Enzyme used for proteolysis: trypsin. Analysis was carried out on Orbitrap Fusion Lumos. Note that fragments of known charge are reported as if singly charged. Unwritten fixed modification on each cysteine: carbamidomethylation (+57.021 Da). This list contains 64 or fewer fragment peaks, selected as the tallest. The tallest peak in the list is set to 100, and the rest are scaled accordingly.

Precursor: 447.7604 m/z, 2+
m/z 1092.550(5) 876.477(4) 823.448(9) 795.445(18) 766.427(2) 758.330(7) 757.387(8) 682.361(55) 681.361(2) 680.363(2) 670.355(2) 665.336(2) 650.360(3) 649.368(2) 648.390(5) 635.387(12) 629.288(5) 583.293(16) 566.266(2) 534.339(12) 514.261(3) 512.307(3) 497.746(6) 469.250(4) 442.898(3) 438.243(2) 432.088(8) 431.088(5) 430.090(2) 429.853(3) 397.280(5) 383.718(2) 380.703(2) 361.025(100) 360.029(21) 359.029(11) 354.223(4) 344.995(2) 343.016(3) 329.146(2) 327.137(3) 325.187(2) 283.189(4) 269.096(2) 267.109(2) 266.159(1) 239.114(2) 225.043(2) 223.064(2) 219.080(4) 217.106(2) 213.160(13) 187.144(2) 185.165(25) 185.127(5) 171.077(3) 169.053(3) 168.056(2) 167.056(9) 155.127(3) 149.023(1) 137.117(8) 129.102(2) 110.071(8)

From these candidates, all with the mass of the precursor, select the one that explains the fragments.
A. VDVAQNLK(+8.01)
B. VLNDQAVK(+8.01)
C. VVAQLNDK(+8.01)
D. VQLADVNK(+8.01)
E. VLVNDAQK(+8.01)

Which one? E, VLVNDAQK(+8.01).

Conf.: 99%
Ions assigned: y1-H2O (137.117), y1 (155.127), a2 (185.165), b2 (213.160), y2-NH3 (266.159), y2 (283.189), VND internal (329.146), y3 (354.223), y4 (469.250), y5-NH3 (566.266), y5 (583.293), y6-NH3 (665.336), y6 (682.361), y7 (795.445)